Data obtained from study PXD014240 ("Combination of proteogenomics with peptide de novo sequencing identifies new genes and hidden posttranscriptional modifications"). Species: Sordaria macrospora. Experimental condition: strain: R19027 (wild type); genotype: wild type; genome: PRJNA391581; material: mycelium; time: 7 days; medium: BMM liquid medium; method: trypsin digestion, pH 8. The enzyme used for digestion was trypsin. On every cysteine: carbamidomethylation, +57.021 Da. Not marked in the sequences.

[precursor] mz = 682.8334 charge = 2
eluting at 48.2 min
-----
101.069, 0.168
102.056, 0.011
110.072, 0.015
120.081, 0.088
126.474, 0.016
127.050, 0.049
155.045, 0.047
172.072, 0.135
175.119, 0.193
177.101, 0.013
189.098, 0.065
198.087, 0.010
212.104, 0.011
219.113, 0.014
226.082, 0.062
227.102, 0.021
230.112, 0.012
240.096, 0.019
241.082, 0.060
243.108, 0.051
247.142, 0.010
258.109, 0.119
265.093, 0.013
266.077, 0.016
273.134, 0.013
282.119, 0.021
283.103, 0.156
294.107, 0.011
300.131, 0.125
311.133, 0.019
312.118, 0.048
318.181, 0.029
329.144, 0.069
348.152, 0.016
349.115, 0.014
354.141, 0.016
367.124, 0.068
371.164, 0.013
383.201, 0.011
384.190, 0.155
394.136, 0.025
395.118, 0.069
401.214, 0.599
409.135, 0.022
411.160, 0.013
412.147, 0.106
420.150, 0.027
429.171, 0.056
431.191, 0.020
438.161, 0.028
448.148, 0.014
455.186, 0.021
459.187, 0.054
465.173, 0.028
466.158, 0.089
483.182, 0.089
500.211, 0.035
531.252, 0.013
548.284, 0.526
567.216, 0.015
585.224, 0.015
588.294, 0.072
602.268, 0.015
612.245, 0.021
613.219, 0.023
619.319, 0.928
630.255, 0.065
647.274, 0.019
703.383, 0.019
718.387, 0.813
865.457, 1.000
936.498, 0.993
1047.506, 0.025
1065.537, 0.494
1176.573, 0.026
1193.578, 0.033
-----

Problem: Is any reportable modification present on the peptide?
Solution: No, none to report.

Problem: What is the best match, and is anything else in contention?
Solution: GNQEAFVAFPER 99%

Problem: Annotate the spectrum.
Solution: 865.46 y7, 936.50 y8, 619.32 y5, 718.39 y6, 401.21 y3, 548.28 y4, 1065.54 y9, 175.12 y1, 283.10 b3-NH3, 384.19 y3-NH3, 172.07 b2, 300.13 b3, 258.11 int QE, 412.15 b4-NH3, 483.18 b5-NH3, 120.08 Imm-F, 588.29 y10-H2O++, 329.14 int QEA, 630.26 b6-NH3, 429.17 b4, 243.11 int NQ, 155.05 b2-NH3, 500.21 b5, 318.18 int AFV, 1176.57 y10-NH3, 282.12 b3-H2O, 227.10 int PE, 311.13 int QEA-H2O, 647.27 b6, 240.10 int QE-H2O, 348.15 int EAF, 219.11 int AF, 531.25 y4-NH3, 411.16 b4-H2O, 230.11 int QE-CO, 102.06 Imm-E, 383.20 y3-H2O, 247.14 int FV

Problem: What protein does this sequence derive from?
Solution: Pre-rRNA-processing protein IPI3 (SMACR_01251, A0A8S8ZHH3), residues 77 to 88.

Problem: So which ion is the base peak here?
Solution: mz=865.457; ion=y7; description=the last 7 residues (FVAFPER), charge 1+

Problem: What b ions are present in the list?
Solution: b2, b3, b4, b5 and b6.